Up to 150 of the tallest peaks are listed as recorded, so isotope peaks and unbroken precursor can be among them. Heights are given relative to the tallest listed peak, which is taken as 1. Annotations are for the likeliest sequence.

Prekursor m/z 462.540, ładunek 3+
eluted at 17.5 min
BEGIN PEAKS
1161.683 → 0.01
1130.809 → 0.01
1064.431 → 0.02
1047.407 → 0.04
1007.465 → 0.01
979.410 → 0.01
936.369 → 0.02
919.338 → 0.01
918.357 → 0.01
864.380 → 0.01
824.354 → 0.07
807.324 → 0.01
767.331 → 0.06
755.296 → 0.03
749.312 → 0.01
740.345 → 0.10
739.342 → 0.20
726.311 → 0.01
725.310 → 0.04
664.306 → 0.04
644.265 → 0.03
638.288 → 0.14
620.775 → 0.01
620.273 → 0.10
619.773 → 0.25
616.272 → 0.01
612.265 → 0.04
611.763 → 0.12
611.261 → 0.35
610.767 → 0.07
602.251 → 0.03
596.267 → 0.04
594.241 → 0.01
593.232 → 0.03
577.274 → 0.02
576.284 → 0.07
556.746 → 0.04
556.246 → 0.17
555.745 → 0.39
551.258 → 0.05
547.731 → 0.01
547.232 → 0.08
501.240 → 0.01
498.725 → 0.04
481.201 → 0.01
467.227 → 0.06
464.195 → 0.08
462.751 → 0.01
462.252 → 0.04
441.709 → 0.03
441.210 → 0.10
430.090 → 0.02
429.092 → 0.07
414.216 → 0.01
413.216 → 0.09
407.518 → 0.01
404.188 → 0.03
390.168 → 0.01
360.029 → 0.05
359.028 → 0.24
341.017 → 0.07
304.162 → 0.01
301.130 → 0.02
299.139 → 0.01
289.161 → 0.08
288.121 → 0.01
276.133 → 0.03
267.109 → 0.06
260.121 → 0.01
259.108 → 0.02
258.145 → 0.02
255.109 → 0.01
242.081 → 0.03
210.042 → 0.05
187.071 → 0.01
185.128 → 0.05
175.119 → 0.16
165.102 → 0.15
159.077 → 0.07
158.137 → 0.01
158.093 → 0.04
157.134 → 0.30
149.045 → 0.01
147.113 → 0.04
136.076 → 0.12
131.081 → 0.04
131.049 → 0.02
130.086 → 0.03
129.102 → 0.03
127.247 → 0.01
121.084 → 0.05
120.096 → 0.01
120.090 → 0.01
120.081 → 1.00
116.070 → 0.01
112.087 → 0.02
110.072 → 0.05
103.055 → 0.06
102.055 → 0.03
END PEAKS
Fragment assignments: 175.12 y1, 304.16 y2, 467.23 y3, 596.27 y4, 725.31 y5, 441.21 y6^2, 498.73 y7^2, 555.75 y8^2, 619.77 y9^2, 276.13 b2, 158.09 y1-17, 864.38 y6-17, 979.41 y7-17, 547.23 y8-17^2, 610.77 y9-18^2, 611.26 y9-17^2, 259.11 b2-17, 102.06 imm E, 112.09 imm R-17, 120.08 imm F, 136.08 imm Y, 121.08 imm F+i, 441.71 y6^2+i, 547.73 y8-17^2+i, 556.25 y8^2+i, 556.75 y8^2+2i, 611.76 y9-17^2+i, 612.27 y9-17^2+2i, 620.27 y9^2+i, 620.78 y9^2+2i, 726.31 y5+i
Rank 1: FQNDREEYER
Confidence: very high
Bond coverage: 9 of 9
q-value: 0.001
Protein: Uncharacterized protein (CD630_15810, Q186D6)
Location: 22-31
Observed mass: 1384.598 Da
Specificity: one end was not made by the enzyme
Stretches of unproven order: none

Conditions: Origin (species): Clostridioides difficile 630. Conditions of this sample: strain: 630; material: spores; extract: total spore proteins, urea 8 M. Cleavage enzyme: trypsin. MS2 spectra: HCD, acquired on Q Exactive HF.